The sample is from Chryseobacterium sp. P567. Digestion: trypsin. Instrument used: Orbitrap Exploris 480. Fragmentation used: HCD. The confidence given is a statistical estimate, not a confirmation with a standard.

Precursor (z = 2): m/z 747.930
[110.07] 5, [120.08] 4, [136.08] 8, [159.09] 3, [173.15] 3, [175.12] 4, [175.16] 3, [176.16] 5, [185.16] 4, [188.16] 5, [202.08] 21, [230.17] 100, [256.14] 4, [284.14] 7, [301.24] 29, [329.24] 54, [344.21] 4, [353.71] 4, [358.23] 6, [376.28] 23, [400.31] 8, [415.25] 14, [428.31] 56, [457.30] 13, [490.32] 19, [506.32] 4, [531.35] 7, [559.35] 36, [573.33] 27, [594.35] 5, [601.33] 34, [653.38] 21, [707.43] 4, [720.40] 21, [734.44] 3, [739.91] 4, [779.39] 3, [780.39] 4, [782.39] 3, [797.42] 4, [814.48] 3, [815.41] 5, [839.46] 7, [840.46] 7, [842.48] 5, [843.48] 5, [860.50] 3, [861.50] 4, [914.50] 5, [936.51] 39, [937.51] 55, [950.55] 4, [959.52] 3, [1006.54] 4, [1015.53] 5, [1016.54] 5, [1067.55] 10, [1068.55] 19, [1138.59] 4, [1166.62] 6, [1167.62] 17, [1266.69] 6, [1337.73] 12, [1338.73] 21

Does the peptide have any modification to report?
Yes, the peptide is modified: a TMT 6/10/11-plex tag on the N-terminus and a TMT 6/10/11-plex tag on K8.

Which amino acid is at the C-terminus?
That is lysine (K).

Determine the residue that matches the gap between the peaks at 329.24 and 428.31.
A residue mass of 99.07, that of valine (V), matches the observed gap of 99.07.

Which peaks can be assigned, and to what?
tag ion: 230.17
b2: 428.31
b1: 329.24
y5: 936.51
b3: 559.35
a1: 301.24
y1: 376.28
y3: 653.38
y2: 490.32
y6: 1067.55
a2: 400.31
imm. Y: 136.08
a3: 531.35
y4 13C: 840.46
y4: 839.46
y7: 1166.62
b5 13C: 843.48
b5: 842.48
a5: 814.48
imm. W: 159.09

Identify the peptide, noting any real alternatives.
[TMT6plex]-VVMPWYNK[TMT6plex]
Match probability: 99%

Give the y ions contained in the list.
y1, y2, y3, y4, y5, y6 and y7.